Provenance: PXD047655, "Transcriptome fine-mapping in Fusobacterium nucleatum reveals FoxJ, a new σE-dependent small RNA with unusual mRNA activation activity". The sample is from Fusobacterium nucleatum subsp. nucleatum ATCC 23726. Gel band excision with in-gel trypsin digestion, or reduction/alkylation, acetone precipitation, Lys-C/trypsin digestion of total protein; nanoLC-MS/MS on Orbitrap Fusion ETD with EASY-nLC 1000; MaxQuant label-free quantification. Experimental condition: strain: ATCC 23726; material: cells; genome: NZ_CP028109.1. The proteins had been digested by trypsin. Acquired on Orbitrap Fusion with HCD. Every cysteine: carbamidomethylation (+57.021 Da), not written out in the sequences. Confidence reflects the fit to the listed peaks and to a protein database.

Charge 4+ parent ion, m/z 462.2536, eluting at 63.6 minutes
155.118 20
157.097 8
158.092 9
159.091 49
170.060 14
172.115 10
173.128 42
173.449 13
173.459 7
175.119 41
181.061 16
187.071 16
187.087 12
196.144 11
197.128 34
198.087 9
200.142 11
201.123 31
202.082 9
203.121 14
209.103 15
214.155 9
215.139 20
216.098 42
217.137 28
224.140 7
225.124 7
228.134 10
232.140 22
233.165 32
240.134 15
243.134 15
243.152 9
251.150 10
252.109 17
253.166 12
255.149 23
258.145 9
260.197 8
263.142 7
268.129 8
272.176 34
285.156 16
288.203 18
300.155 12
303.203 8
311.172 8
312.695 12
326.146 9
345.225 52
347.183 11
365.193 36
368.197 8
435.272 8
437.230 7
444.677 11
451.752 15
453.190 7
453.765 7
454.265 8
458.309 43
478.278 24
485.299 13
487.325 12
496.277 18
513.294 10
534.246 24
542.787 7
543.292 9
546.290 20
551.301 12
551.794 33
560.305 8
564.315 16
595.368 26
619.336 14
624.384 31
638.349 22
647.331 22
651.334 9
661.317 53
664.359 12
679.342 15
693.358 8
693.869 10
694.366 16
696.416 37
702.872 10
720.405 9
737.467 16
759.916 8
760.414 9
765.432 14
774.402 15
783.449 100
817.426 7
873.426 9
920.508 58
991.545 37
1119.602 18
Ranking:
1) LSQLEGVQAHSTHILGR | 0.99
PTMs: none
Formula: C79H132N26O25
Calculated monoisotopic mass: 1844.9857 Da
Precursor error: -0.2 ppm
Intensity explained: 39%
Backbone bonds with an ion: 13 of 16
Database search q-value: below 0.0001
Protein match: UPF0371 protein FN1121 (FN1121, Q8REI1)
Species: Fusobacterium nucleatum
Neutral mass: 1844.985 Da
Assigned peaks:
783.449 y7
920.508 y8
345.225 y3
458.309 y4
173.128 a2
175.119 y1
696.416 y6
991.545 y9
551.794 y10-NH3++
201.123 b2
595.368 y5
232.140 y2
638.349 y12++
496.277 y9++
1119.602 y10
285.156 internal GVQ
694.366 y13-H2O++ 13C
451.752 y8-H2O++
765.432 y7-H2O
551.301 y10-H2O++
300.155 internal LEG
702.872 y13++
693.869 y13-H2O++
326.146 internal HST
158.092 y1-NH3
311.172 b3-H2O
560.305 y10++